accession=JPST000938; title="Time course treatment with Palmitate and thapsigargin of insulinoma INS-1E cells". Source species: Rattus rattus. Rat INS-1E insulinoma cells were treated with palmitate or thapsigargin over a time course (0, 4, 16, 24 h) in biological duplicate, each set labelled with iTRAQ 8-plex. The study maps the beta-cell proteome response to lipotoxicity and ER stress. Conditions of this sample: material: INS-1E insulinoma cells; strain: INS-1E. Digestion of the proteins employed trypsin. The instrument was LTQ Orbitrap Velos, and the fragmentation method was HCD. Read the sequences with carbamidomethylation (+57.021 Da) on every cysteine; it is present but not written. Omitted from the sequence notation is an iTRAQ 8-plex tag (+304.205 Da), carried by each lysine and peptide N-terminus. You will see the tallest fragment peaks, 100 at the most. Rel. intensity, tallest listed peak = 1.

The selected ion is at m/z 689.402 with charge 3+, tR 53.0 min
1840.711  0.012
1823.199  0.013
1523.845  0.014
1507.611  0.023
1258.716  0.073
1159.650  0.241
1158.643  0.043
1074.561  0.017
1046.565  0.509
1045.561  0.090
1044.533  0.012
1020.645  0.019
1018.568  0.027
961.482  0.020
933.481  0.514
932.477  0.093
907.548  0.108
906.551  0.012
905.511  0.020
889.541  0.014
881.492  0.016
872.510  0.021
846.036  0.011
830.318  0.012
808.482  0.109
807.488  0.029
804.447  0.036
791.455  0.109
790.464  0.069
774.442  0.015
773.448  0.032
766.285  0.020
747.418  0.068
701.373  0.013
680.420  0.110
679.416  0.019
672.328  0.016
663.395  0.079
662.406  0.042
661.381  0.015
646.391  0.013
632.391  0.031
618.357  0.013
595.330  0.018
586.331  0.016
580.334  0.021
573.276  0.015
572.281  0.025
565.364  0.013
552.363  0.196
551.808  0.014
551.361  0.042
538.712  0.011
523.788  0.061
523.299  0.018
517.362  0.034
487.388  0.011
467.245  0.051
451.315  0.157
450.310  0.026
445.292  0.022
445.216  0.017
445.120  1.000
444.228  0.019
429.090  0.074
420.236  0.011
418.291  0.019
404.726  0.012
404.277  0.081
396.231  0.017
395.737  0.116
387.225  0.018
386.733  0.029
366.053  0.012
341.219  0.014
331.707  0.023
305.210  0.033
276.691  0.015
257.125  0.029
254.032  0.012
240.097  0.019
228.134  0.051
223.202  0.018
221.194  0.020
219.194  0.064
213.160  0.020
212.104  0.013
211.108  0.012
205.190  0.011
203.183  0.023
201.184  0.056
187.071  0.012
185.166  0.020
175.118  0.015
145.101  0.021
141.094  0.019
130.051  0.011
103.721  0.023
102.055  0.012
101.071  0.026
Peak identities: [(451.315, "y1"), (552.363, "y2"), (276.691, "y2 2+"), (680.420, "y3"), (808.482, "y4"), (907.548, "y5"), (1020.645, "y6"), (404.277, "b1"), (517.362, "b2"), (632.391, "b3"), (747.418, "b4"), (804.447, "b5"), (933.481, "b6"), (1046.565, "b7"), (1159.650, "b8"), (1258.716, "b9"), (662.406, "y3-H2O"), (663.395, "y3-NH3"), (331.707, "y3-H2O 2+"), (790.464, "y4-H2O"), (791.455, "y4-NH3"), (395.737, "y4-H2O 2+"), (396.231, "y4-NH3 2+"), (889.541, "y5-H2O"), (1018.568, "a7"), (185.166, "internal-LV-CO"), (187.071, "internal-GE"), (213.160, "internal-LV"), (228.134, "internal-VQ"), (257.125, "internal-QQ"), (341.219, "internal-LVQ"), (101.071, "imm. Q"), (102.055, "imm. E"), (305.210, "cleaved tag")]
Best hit: VLDDGELLVQQTK [99%]
Mods: only the fixed ones
Formula: C77[13C]14H156N22[15N]2O29
Calculated mass: 2065.1880 Da
Cleavages seen: 12 of 12
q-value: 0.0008
Protein: Vesicle-fusing ATPase (Nsf, Q9QUL6)
Neutral mass: 2065.184 Da
Residues whose order the peaks leave open: none